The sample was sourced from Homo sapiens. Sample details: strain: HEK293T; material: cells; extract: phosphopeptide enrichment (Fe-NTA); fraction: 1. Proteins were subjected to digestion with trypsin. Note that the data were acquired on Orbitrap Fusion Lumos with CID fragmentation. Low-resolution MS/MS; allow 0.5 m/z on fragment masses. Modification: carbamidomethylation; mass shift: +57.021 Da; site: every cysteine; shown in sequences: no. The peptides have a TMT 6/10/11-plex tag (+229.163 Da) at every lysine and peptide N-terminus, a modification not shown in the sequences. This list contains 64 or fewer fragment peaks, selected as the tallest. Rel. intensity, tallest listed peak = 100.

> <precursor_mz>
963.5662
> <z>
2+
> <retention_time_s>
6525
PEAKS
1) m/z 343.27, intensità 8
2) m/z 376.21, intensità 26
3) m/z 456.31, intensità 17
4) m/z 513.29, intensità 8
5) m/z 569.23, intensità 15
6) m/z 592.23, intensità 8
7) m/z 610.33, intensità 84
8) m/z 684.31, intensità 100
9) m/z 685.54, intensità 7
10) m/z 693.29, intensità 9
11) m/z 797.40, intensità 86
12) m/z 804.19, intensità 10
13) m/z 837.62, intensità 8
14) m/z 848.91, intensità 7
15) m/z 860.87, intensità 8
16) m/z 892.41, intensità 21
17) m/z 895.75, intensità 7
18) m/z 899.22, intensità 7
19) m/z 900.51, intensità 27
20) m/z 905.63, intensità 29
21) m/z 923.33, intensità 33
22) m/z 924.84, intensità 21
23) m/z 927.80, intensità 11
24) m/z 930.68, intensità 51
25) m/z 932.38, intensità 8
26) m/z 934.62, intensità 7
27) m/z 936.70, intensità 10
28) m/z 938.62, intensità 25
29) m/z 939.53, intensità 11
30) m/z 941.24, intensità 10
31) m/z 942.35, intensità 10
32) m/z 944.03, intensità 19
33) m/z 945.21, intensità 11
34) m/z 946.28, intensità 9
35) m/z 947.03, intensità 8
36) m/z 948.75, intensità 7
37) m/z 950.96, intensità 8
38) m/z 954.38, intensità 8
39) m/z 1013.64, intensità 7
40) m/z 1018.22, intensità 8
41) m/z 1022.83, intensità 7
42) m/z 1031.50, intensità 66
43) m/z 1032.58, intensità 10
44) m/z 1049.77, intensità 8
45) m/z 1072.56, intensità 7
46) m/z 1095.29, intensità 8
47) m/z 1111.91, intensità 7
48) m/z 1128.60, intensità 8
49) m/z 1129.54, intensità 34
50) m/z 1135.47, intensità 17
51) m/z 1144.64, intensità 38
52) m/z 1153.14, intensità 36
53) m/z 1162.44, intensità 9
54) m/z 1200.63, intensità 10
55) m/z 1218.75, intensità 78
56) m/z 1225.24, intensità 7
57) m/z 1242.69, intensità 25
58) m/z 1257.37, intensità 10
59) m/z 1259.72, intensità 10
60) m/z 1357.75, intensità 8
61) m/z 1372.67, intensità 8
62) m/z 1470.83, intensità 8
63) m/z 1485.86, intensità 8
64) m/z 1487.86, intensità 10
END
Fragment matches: 376.21 is y1; 513.29 is y2; 610.33 is y3; 1129.54 is y7; 1242.69 is y8; 1357.75 is y9; 1470.83 is y10; 343.27 is b1; 456.31 is b2; 569.23 is b3; 684.31 is b4; 797.40 is b5; 1135.47 is b8; 592.23 is y3-H2O; 693.29 is y4-H3PO4; 934.62 is y6-H3PO4; 1031.50 is y7-H3PO4; 1144.64 is y8-H3PO4; 1259.72 is y9-H3PO4; 1372.67 is y10-H3PO4; 1485.86 is y11-H3PO4; 1218.75 is b9-H3PO4; 954.38 is prec-H2O²⁺
Assignment: LLLDIPLQT(ph)PHK
Assignment confidence: almost certain, 99%
Runners-up: none
PTMs: phosphorylation on T9 | Elemental formula: C81[13C]8H151N18[15N]2O24P | Theoretical neutral mass: 1925.1157 Da | Matched intensity: 56% | Observed mass: 1925.118 Da | Residues the ladder does not order: P6-Q8